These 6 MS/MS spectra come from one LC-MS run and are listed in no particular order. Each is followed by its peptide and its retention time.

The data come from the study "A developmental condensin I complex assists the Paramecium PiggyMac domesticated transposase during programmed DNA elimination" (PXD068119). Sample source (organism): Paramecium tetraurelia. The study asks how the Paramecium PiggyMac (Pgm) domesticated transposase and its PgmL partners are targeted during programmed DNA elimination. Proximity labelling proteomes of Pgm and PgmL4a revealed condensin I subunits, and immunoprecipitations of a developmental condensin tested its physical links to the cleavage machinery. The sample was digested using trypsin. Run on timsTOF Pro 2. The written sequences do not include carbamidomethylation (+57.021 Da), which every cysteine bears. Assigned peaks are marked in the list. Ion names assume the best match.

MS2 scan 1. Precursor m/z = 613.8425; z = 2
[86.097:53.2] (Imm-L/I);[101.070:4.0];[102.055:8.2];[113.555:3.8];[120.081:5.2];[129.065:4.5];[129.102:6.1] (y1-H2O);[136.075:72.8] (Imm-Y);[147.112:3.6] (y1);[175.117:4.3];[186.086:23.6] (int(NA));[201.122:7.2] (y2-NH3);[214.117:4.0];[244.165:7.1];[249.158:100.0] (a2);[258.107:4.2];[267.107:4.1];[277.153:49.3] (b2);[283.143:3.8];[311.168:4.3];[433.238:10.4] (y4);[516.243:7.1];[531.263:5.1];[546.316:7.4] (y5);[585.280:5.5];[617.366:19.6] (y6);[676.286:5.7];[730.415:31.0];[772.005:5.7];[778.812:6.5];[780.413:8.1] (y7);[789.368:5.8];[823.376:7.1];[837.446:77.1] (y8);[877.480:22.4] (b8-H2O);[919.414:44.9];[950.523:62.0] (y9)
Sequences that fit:
* YLIGYALTNAK | 0.99
tR = 55.2 min

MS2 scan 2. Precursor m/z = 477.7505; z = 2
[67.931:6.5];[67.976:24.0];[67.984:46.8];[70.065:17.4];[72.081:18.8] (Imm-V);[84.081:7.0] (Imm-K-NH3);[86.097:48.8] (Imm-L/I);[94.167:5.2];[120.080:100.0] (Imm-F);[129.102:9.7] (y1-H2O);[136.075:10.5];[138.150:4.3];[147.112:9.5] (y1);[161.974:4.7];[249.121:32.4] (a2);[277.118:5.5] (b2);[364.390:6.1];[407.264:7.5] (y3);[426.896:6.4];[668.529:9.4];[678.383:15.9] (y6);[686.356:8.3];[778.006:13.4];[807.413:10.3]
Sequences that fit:
* FEDGVLFK | 0.95
tR = 51.8 min

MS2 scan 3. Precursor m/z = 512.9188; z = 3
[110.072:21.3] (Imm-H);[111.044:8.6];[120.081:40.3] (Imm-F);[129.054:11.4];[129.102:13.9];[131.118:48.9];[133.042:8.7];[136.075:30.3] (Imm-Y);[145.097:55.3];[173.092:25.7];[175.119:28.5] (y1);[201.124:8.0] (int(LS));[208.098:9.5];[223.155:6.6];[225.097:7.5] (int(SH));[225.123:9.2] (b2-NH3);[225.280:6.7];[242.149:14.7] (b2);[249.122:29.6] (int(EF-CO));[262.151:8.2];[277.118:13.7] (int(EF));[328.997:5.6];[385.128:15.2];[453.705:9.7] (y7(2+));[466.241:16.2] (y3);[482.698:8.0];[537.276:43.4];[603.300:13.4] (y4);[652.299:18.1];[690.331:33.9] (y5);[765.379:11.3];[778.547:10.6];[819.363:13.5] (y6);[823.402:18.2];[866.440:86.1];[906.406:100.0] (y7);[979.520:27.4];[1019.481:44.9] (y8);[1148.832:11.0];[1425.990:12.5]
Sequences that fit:
* LQEFLSESHYQR | 0.99
tR = 34.5 min

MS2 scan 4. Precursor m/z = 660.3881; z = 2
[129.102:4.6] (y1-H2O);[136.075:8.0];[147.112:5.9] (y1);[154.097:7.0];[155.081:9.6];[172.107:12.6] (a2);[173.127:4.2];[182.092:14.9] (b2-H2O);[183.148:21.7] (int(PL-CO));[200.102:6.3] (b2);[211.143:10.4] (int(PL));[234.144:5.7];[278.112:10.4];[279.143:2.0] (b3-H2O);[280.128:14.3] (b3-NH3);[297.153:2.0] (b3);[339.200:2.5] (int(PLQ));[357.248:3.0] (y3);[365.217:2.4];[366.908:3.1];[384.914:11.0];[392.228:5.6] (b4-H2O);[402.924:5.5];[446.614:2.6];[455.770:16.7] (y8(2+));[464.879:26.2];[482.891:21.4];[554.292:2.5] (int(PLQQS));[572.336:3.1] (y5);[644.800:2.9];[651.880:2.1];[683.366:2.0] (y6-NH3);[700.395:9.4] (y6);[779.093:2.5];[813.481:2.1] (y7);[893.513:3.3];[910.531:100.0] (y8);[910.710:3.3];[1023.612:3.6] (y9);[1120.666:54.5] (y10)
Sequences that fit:
* QAPLPLQQSPLK | 0.99
tR = 48.3 min

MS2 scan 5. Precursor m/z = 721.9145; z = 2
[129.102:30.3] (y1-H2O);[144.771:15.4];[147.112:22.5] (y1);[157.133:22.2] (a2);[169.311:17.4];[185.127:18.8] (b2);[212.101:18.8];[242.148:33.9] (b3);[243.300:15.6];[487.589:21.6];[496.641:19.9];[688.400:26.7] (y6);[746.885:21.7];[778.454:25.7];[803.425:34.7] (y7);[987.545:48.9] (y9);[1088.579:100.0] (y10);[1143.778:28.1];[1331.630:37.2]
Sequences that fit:
* ALGLTAIDQDGLKK | 0.99
tR = 43.6 min

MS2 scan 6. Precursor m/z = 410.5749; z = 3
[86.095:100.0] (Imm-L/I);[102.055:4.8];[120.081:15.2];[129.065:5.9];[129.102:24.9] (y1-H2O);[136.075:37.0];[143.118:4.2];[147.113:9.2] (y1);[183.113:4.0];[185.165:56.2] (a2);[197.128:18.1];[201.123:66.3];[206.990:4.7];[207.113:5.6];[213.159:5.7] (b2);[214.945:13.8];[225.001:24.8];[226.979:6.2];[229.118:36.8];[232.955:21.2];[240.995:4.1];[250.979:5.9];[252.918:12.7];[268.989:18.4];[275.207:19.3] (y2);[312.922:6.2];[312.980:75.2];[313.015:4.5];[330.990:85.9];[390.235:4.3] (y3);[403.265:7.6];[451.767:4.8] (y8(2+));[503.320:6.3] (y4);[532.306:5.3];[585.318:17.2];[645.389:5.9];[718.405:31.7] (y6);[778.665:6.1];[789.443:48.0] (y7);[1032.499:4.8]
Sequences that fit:
* VIDLASQIDKK | 0.99
tR = 36.0 min